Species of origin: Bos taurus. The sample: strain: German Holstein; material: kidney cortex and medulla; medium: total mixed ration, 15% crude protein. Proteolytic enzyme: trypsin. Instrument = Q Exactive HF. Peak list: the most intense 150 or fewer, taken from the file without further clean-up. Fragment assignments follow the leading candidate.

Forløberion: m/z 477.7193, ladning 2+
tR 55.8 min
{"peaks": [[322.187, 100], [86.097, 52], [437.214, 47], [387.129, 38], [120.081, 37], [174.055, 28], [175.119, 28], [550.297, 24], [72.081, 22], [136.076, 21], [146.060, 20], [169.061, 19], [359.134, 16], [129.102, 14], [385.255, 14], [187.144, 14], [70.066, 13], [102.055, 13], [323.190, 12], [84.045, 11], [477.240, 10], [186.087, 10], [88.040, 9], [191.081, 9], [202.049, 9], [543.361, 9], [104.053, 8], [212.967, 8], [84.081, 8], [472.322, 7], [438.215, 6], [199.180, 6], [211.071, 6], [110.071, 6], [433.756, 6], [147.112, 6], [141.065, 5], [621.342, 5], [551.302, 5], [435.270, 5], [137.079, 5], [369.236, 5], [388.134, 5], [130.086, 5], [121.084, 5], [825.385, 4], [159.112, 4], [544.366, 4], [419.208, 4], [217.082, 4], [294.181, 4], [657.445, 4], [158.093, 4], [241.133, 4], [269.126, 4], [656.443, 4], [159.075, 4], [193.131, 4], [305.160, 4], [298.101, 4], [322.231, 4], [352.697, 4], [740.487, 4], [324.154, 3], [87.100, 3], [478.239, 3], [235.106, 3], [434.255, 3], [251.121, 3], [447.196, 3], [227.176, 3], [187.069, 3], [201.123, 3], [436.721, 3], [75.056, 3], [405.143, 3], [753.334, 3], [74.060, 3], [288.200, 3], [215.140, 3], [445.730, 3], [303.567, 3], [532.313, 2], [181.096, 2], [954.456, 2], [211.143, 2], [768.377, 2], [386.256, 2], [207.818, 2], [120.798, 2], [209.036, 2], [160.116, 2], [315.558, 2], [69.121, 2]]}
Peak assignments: y(1) 175.12; y(2) 322.19; y(3) 437.21; y(4) 550.30; y(5) 768.38; y(6) 825.39; b(2) 187.07; b(3) 405.14; y(1)-NH3 158.09; y(2)-NH3 305.16; y(3)-H2O 419.21; b(2)-H2O 169.06; b(3)-H2O 387.13; a(1) 102.06; a(2) 159.08; imm. E-H2O 84.05; imm. L/I 86.10; imm. D 88.04; imm. F 120.08; imm. L/I 13C 87.10; imm. F 13C 121.08; y(2) 13C 323.19; b(3)-H2O 13C 388.13; y(3) 13C 438.22; y(4) 13C 551.30
Top candidate: EGW[Dioxidation]LDFR - 0.90
Molecular formula: C43H59N11O14; Calculated mass: 953.4243 Da; Mass error: -0.3 ppm; Share of listed intensity explained: 51%; Backbone bonds with an ion: 6 of 6; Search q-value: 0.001; Protein: Acyl-coenzyme A synthetase ACSM1, mitochondrial (ACSM1, Q9BEA2); Position in protein: 194-200; Species: Bos taurus